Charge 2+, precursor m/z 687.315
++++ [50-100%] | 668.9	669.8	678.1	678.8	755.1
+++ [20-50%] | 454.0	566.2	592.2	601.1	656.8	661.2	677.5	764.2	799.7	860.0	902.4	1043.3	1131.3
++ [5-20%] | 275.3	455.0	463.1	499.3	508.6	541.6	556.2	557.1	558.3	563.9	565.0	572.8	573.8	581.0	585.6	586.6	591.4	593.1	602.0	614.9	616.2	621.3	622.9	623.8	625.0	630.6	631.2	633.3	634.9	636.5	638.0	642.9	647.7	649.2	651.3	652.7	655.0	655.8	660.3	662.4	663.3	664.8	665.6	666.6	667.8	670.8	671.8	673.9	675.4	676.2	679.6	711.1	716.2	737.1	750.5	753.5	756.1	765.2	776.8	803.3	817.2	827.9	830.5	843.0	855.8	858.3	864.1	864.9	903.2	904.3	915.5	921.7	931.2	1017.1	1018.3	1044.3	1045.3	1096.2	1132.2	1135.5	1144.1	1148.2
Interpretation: ELNDFYESTAGK
Confidence: 0.99
PTMs: none
Elemental formula: C60H88N14O23
Monoisotopic mass: 1372.6147 Da
Explained intensity: 24%
Protein match: 5'-deoxynucleotidase (KP509_28G021400, A0A8T2RBV6)
Organism: Ceratopteris richardii
Precursor neutral mass: 1372.615 Da
Annotated peaks:
m/z 463.1: y5
m/z 592.2: y6
m/z 755.1: y7
m/z 902.4: y8
m/z 1131.3: y10
m/z 566.2: y10++
m/z 454.0: b4-H2O
m/z 601.1: b5-H2O
m/z 764.2: b6-H2O
m/z 678.1: precursor-H2O++
m/z 593.1: y6 isotope
m/z 756.1: y7 isotope
m/z 903.2: y8 isotope
m/z 1132.2: y10 isotope

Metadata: The origin of the sample is Ceratopteris richardii. Conditions of this sample: run type: fraction series; material: frond extract; extract: native extract, size exclusion chromatography. The peptides result from digestion with trypsin. Instrument for these spectra: Orbitrap Fusion. Fragment tolerance: 0.5 m/z.